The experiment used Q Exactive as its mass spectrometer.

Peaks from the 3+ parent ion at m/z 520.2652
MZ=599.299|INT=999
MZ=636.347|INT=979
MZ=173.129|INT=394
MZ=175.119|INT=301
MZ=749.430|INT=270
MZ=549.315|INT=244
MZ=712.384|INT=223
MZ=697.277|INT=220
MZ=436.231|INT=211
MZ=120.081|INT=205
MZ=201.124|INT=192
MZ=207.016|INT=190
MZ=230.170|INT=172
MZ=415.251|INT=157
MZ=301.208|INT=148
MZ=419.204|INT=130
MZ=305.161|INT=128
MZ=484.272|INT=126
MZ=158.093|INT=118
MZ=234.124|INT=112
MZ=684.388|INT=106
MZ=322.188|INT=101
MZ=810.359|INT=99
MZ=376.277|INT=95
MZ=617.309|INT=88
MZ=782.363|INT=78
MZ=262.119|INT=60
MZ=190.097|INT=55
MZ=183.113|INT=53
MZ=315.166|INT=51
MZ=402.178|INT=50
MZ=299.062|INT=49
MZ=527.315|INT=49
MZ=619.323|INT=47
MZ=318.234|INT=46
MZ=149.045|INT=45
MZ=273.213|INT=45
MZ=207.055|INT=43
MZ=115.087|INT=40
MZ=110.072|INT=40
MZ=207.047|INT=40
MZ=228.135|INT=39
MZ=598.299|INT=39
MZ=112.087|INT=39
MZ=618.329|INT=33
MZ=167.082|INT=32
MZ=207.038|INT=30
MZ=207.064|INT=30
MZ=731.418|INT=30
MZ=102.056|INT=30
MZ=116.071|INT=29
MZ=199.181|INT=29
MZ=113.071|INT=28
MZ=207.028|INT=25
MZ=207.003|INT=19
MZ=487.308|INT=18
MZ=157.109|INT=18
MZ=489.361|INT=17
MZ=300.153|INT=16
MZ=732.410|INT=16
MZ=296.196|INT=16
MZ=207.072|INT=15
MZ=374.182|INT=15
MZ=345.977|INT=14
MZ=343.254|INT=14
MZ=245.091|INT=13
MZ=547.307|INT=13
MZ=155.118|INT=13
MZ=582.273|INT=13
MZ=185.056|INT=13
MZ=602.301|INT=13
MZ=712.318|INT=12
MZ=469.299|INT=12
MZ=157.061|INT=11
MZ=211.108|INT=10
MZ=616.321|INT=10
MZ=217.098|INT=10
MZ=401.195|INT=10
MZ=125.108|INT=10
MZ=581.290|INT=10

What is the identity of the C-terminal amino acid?
Arginine, R.

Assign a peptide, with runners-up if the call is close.
(tmt)-ANS(ph)DIISLNFR (firm, 99%)

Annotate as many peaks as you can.
599.299	b4-H3PO4
636.347	y5
173.129	int IS-CO
175.119	y1
749.430	y6
549.315	y4
712.384	b5-H3PO4
697.277	b4
436.231	y3
120.081	imm F
201.124	int IS
230.170	intact tag
415.251	b2
301.208	b1
419.204	y3-NH3
305.161	y2-NH3
484.272	b3-H3PO4
158.093	y1-NH3
234.124	int NF-CO
322.188	y2
810.359	b5
782.363	a5
262.119	int NF
183.113	int IS-H2O
315.166	int SLN
619.323	y5-NH3
273.213	a1
228.135	int LN
112.087	imm R-NH3
731.418	y6-H2O
157.109	y1-H2O
732.410	y6-NH3

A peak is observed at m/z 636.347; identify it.
The ion at m/z 636.347 is y5, corresponding to the last 5 residues (SLNFR), charge 1+.